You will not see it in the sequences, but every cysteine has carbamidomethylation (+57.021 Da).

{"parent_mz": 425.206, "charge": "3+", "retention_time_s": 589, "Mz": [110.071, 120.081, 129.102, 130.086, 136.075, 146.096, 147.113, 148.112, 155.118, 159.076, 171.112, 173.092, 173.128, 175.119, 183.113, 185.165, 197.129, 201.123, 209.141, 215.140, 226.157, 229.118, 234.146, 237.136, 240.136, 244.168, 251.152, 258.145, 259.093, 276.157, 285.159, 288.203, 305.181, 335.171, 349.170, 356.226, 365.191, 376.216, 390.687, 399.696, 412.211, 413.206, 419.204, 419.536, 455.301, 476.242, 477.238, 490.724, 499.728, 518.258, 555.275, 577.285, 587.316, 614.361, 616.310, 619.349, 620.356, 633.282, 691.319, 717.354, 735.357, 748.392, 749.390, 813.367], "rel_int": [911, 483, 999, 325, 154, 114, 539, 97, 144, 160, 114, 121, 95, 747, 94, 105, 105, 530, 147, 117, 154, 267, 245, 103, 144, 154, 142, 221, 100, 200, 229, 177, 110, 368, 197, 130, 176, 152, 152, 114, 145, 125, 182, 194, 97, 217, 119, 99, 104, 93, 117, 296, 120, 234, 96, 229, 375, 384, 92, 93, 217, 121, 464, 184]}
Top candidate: [Delta:H(2)C(2)]-FKEEHTAEEK (outside chance, 25%)
Peak labels: 110.071 -> imm H | 120.081 -> imm F | 129.102 -> y1-H2O | 130.086 -> y1-NH3 | 146.096 -> a1 | 147.113 -> y1 | 258.145 -> y2-H2O | 276.157 -> y2 | 285.159 -> b2-NH3 | 349.170 -> b5++ | 390.687 -> b6-H2O++ | 399.696 -> b6++ | 419.204 -> prec-H2O+++ | 419.536 -> prec-NH3+++ | 476.242 -> y4 | 490.724 -> b8-H2O++ | 499.728 -> b8++ | 577.285 -> y5

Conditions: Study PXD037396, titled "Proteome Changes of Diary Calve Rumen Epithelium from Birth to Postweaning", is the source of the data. Sample: Bos taurus. The enzyme used for digestion was trypsin. Acquisition details: instrument Q Exactive HF, fragmentation HCD.